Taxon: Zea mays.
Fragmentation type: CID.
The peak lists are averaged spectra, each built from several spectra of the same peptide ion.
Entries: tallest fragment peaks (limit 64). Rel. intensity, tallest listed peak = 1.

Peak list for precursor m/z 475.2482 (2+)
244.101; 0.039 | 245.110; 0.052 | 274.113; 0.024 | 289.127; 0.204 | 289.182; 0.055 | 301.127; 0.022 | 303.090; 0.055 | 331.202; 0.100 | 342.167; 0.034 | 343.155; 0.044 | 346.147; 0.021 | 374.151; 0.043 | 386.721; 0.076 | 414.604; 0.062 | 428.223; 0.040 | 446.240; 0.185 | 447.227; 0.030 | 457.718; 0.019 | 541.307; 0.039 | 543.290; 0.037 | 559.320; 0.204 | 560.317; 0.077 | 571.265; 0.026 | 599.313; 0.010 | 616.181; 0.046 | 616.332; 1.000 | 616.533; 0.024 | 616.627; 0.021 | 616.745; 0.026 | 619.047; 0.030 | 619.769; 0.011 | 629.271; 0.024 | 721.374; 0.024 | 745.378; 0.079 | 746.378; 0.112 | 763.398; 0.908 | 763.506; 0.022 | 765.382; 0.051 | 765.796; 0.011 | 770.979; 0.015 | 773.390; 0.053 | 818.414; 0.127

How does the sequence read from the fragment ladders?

Precursor at m/z 475.2482 and 2+, hence neutral mass 948.482 Da.

Take water plus a proton (19.018) as the start and read the y series from the C-terminus:
y? 331.202: +312.184 = a gap consistent with R + R
y? 446.240: +115.038 = D
y? 559.320: +113.080 = L/I
y? 616.332: +57.012 = G
y? 763.398: +147.066 = F
Between the last y ion and the whole peptide (MH+): 186.09 = W

So far the sequence reads WFGLD<312.184>, with masses in place of the unread parts. L stands for leucine or isoleucine, which have the same mass.

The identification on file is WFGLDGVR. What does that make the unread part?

GVR accounts for the 312.184 gap (calc. 312.191).
Calculated mass 948.482 Da; observed 948.482 Da.

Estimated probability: 99%
Interpreted peaks:
- y6, 616.332
- y7, 763.398
- y5, 559.320
- y4, 446.240
- y7-NH3, 746.378
- y3, 331.202
- y7-H2O, 745.378
- y5 M+1, 560.317
- int. GLDG, 343.155
- y4-H2O, 428.223
- y5-H2O, 541.307
- y6-NH3, 599.313